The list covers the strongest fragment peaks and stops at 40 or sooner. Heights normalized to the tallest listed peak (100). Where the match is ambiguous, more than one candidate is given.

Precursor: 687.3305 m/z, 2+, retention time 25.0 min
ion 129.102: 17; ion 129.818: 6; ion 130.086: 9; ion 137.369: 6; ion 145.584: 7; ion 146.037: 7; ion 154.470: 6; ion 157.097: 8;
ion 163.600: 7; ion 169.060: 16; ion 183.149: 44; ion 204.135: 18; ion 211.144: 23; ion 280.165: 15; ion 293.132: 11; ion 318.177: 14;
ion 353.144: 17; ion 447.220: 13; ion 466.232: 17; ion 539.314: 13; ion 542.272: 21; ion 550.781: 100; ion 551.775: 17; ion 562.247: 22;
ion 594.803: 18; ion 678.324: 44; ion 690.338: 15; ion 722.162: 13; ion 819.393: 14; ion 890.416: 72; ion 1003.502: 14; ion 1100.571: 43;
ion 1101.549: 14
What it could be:
1. EGSPLAEKDENGK (99%)
PTMs: none
Precursor mass error: -0.4 ppm
Share of listed intensity explained: 78%
Protein's organism: Homo sapiens
Observed mass: 1372.646 Da
Order not shown by the fragments: E1-S3, G12-K13
Fragment matches: 204.14 = y(2) +GK, 318.18 = y(3) +N, 447.22 = y(4) +E, 562.25 = y(5) +D, 690.34 = y(6) +K, 819.39 = y(7) +E, 890.42 = y(8) +A, 1003.50 = y(9) +L, 1100.57 = y(10) +P, 550.78 = y(10)^2, 129.10 = y(1)-H2O, 130.09 = y(1)-NH3, 542.27 = y(10)-NH3^2, 169.06 = b(2)-H2O, 353.14 = b(4)-H2O, 466.23 = b(5)-H2O, 678.32 = p-H2O^2, 183.15 = internal PL-CO, 211.14 = internal PL

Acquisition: Species sampled: Homo sapiens. Cleaved with trypsin. MS/MS fragmentation: HCD.